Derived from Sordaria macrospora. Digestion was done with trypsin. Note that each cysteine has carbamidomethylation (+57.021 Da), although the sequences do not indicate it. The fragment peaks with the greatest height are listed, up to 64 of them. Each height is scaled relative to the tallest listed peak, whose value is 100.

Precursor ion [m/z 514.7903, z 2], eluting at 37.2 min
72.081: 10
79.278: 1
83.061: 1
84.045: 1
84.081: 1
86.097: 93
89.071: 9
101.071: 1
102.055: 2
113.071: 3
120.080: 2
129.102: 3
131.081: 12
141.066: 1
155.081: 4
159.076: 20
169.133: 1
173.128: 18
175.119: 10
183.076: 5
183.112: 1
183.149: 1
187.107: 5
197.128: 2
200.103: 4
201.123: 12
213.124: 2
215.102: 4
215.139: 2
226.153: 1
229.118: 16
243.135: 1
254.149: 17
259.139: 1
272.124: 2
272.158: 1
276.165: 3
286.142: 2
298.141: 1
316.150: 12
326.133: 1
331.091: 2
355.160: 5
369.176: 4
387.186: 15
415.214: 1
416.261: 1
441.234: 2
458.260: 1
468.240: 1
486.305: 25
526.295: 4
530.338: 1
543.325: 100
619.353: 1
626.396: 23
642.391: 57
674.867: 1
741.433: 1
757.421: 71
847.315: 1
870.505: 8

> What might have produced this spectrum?
ASIDVGPITR
P(correct): 99%

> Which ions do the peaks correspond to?
175.119 y1; 276.165 y2; 486.305 y4; 543.325 y5; 642.391 y6; 757.421 y7; 870.505 y8; 159.076 b2; 272.158 b3; 387.186 b4; 259.139 y2-NH3; 526.295 y5-NH3; 141.066 b2-H2O; 254.149 b3-H2O; 369.176 b4-H2O; 468.240 b5-H2O; 131.081 a2; 155.081 internal GP; 173.128 internal SI-CO; 183.112 internal SI-H2O; 187.107 internal DV-CO; 197.128 internal IT-H2O; 201.123 internal SI; 215.102 internal DV; 215.139 internal IT; 229.118 internal ID; 272.124 internal DVG; 298.141 internal SID-H2O; 316.150 internal SID; 72.081 V immonium; 86.097 L/I immonium

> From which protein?
5'-nucleotidase (SMACR_07282, A0A8S8ZLE5), residues 449 to 458.

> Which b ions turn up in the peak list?
b2, b3 and b4.

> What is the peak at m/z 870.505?
For m/z 870.505, the assignment is y8: the last 8 residues (IDVGPITR), charge 1+.